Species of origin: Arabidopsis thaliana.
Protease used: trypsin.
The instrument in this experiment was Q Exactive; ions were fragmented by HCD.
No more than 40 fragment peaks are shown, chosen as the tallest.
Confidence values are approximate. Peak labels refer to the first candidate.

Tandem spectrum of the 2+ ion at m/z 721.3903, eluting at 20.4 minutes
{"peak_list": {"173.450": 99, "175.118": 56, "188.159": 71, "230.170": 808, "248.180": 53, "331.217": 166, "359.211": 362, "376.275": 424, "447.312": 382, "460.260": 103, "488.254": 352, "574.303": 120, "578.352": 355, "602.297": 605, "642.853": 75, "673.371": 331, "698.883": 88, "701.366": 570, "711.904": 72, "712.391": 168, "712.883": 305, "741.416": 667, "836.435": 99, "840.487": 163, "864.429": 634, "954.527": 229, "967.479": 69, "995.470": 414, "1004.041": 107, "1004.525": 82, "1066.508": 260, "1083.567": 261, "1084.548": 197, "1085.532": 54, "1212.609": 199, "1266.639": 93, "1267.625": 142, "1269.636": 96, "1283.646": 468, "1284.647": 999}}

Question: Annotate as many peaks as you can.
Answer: cleaved tag 230.170 | y(4) 741.416 | b(5) 864.429 | b(3) 602.297 | b(4) 701.366 | y(1) 376.275 | b(6) 995.470 | y(2) 447.312 | b(1) 359.211 | y(3) 578.352 | b(2) 488.254 | a(4) 673.371 | prec-NH3²⁺ 712.883 | y(7) 1083.567 | b(7) 1066.508 | y(6) 954.527 | prec-H2O²⁺ 712.391 | a(1) 331.217 | y(5) 840.487 | a(3) 574.303 | a(2) 460.260 | a(5) 836.435 | a(6) 967.479

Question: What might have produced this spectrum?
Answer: (+229.16)-EENVYMAK(+229.16) (prob. 99%)

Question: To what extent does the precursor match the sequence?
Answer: m/z (calc) = 721.3917; error = -1.9 ppm.

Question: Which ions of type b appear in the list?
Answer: b1, b2, b3, b4, b5, b6 and b7.

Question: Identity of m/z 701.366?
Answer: The peak at m/z 701.366 comes from b(4), that is, the first 4 residues (EENV), charge 1+.

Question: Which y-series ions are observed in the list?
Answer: y1, y2, y3, y4, y5, y6 and y7.